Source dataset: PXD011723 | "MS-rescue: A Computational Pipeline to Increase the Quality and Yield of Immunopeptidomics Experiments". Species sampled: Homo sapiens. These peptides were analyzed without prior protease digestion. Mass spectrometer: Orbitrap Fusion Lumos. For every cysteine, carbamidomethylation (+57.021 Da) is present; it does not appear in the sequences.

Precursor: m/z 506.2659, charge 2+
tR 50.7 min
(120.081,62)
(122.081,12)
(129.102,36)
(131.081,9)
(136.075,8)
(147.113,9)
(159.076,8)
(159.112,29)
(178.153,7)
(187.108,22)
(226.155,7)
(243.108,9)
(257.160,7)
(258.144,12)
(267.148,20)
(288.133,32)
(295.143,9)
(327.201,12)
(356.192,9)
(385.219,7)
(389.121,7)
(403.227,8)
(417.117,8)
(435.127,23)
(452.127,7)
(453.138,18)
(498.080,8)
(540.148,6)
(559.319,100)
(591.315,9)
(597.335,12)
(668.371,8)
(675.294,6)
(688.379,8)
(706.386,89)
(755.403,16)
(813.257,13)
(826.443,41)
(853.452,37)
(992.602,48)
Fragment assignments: y1 = 147.113, y3 = 403.227, y5 = 559.319, y6 = 706.386, y7 = 853.452, b2 = 159.076, y1-H2O = 129.102, y2-H2O = 257.160, y2-NH3 = 258.144, y3-H2O = 385.219, b3-H2O = 288.133, a2 = 131.081, internal-FF-CO = 267.148, internal-FF = 295.143, internal-VQQ = 356.192, imm(F) = 120.081
Match: GTFFGVQQK [high]
Elemental formula: C47H70N12O13
Monoisotopic mass: 1010.5185 Da
Precursor mass error: -1.3 ppm
Cleavages seen: 5 of 8
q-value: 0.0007
Precursor neutral mass: 1010.517 Da
Residues the ladder does not order: G1-T2, G5-V6